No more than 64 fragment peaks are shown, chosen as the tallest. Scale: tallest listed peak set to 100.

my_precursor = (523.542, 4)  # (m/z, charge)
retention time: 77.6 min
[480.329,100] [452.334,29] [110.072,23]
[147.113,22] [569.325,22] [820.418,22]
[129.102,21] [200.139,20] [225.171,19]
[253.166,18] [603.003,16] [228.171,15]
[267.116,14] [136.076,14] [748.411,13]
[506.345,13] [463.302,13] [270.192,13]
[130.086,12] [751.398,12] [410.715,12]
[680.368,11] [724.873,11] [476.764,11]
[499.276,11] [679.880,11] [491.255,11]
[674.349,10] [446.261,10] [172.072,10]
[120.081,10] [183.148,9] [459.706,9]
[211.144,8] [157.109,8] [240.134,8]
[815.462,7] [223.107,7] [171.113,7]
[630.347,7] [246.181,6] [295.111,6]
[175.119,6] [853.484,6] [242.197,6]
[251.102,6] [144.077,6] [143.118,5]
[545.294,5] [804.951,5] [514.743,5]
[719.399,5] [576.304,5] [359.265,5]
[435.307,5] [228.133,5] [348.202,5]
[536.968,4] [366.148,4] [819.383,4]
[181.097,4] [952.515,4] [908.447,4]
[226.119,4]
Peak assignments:
147.113 → y1 +K
246.181 → y2 +V
359.265 → y3 +I
815.462 → y7
952.515 → y8 +H
476.764 → y8++
545.294 → y9++ +H
630.347 → y11++ +AV
679.880 → y12++ +V
748.411 → y13++ +H
499.276 → y13+++
804.951 → y14++ +L
536.968 → y14+++
853.484 → y15++ +P
569.325 → y15+++
603.003 → y16+++ +T
172.072 → b2 +NG
129.102 → y1-H2O
130.086 → y1-NH3
228.171 → y2-H2O
144.077 → a2
348.202 → int(PLH)
110.072 → Imm-H
First choice: NGLTPLHVAVHHNNLDIVK
Probability correct: 99%
Modified residues: none | Monoisotopic mass: 2090.1385 Da | Cleavages seen: 13 of 18 | From protein: Ankyrin-1 (Ank1, Q02357) | Protein positions: 564-582 | Residues whose order the peaks leave open: N1-G2, A9-V10, N13-D16

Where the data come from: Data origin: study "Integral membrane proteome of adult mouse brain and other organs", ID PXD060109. The sample was obtained from Mus musculus. Proteins were cut into peptides with trypsin.